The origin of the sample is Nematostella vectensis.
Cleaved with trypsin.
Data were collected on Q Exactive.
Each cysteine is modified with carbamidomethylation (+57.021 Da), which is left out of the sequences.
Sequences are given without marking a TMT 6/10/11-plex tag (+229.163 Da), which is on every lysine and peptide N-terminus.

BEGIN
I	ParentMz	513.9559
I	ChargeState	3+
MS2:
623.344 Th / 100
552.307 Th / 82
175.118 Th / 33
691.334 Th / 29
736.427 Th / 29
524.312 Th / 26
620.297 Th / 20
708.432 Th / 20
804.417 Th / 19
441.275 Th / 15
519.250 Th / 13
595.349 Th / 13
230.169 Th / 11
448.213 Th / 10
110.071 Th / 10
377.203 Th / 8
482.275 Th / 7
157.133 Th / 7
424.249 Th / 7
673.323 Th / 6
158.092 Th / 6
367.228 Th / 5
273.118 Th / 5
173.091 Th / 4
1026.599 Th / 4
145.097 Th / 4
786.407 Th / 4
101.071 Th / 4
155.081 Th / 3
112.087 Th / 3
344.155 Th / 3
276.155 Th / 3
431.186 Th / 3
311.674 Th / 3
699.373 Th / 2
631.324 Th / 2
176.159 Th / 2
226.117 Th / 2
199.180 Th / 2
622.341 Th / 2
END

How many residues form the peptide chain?
Residues: 13.

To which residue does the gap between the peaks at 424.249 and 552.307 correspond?
The gap amounts to 128.058; the matching residue is glutamine (Q) at residue mass 128.059.

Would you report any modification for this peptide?
No, none.

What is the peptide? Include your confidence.
HGQAIIATASADR (confidence 90%)

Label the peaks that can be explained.
175.118: y1, 448.213: y4, 519.250: y5, 620.297: y6, 691.334: y7, 804.417: y8, 367.228: b1, 424.249: b2, 552.307: b3, 623.344: b4, 736.427: b5, 158.092: y1-NH3, 273.118: y2-NH3, 344.155: y3-NH3, 431.186: y4-NH3, 673.323: y7-H2O, 786.407: y8-H2O, 524.312: a3, 595.349: a4, 708.432: a5, 145.097: internal AT-CO, 155.081: internal AT-H2O, 173.091: internal AT, 101.071: imm Q, 110.071: imm H, 112.087: imm R-NH3, 230.169: whole tag

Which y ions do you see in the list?
y1, y4, y5, y6, y7 and y8.

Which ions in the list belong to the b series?
b1, b2, b3, b4 and b5.